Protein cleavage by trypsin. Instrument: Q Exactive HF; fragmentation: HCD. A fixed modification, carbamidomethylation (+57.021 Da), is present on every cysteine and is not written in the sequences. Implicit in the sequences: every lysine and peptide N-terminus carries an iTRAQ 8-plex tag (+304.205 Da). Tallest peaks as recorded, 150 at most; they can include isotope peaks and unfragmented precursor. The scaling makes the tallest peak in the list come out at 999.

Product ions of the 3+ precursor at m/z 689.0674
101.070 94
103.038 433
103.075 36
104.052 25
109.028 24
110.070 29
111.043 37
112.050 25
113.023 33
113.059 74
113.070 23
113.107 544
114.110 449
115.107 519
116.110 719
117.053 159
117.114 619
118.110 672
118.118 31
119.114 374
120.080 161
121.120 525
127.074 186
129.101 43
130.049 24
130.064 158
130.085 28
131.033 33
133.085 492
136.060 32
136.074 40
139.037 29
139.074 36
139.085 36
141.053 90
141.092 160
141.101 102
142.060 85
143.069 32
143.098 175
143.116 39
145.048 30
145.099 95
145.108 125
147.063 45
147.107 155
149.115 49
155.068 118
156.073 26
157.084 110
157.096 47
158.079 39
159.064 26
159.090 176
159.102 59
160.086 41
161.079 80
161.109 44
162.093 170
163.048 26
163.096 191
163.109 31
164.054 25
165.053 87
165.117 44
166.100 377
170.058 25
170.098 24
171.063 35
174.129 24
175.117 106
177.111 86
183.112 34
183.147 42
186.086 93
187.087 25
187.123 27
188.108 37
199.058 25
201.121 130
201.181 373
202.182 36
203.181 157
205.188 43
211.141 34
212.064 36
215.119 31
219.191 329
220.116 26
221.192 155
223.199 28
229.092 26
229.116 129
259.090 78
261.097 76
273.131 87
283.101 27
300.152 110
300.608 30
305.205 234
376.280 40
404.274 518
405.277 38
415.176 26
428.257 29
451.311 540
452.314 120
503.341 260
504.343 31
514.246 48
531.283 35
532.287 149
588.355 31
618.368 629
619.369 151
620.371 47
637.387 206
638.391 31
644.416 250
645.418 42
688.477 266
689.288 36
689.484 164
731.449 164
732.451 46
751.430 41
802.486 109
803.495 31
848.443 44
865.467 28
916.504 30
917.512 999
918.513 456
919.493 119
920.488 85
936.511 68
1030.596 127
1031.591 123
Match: VVDLADIVANNWK, high
Mods: only the fixed ones
Chemical formula: C80[13C]14H153N23[15N]2O26
Monoisotopic mass: 2064.1829 Da
Explained intensity: 53%
Bonds covered: 12 of 12
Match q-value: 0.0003
Order not fixed by the main ion series: none
Annotation:
m/z 113.11: reporter ion
m/z 114.11: reporter ion
m/z 115.11: reporter ion
m/z 116.11: reporter ion
m/z 117.11: reporter ion
m/z 118.11: reporter ion
m/z 118.12: reporter ion
m/z 119.11: reporter ion
m/z 121.12: reporter ion
m/z 159.09: W immonium
m/z 300.15: DLA internal
m/z 305.21: intact tag
m/z 376.28: a1
m/z 404.27: b1
m/z 405.28: b1 iso1
m/z 415.18: DLAD internal
m/z 451.31: y1
m/z 452.31: y1 iso1
m/z 503.34: b2
m/z 504.34: b2 iso1
m/z 618.37: b3
m/z 619.37: b3 iso1
m/z 620.37: b3 iso2
m/z 637.39: y2
m/z 638.39: y2 iso1
m/z 731.45: b4
m/z 732.45: b4 iso1
m/z 751.43: y3
m/z 802.49: b5
m/z 803.50: b5 iso1
m/z 848.44: y4-NH3
m/z 865.47: y4
m/z 917.51: b6
m/z 918.51: b6 iso1
m/z 936.51: y5
m/z 1030.60: b7
m/z 1031.59: b7 iso1